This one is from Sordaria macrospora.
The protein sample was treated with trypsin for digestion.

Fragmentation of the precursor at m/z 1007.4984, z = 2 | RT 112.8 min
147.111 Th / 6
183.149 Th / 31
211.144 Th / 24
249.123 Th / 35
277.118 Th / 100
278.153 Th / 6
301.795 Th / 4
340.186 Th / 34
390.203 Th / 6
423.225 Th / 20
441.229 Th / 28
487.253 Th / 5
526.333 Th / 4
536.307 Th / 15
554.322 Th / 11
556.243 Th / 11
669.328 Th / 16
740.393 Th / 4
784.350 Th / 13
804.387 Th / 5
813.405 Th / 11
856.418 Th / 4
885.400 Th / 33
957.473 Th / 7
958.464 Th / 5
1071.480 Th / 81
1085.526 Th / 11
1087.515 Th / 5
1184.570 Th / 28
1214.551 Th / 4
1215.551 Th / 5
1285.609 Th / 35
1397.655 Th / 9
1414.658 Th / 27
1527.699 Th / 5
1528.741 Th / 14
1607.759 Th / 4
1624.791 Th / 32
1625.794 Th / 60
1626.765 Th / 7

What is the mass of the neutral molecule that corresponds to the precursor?
Result 2012.982 Da; calc: (m/z − 1.00728) × 2.

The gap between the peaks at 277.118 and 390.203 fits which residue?
Peak-to-peak difference 113.085; matches leucine or isoleucine (L/I), residue mass 113.084.

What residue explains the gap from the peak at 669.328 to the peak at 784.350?
Gap of 115.022 observed, consistent with residue mass 115.027 for aspartate (D).

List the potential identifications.
  FEIPLETIWTDIDYMK | 99%

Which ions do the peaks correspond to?
147.111 (y1); 183.149 (int(IP-28)); 211.144 (int(IP)); 249.123 (a2); 277.118 (b2); 278.153 (y2); 340.186 (int(EIP)); 390.203 (b3); 487.253 (b4); 554.322 (int(PLETI)); 556.243 (y4); 669.328 (y5); 740.393 (int(PLETIW)); 784.350 (y6); 804.387 (y13-17(2+)); 885.400 (y7); 1071.480 (y8); 1184.570 (y9); 1285.609 (y10); 1414.658 (y11); 1607.759 (y13-17); 1624.791 (y13); 1625.794 (y13 iso1)

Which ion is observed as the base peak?
You are looking at b2 at m/z 277.118, which corresponds to the first 2 residues (FE), charge 1+.

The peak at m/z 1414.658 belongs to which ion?
It is y11 at m/z 1414.658: the last 11 residues (ETIWTDIDYMK), charge 1+.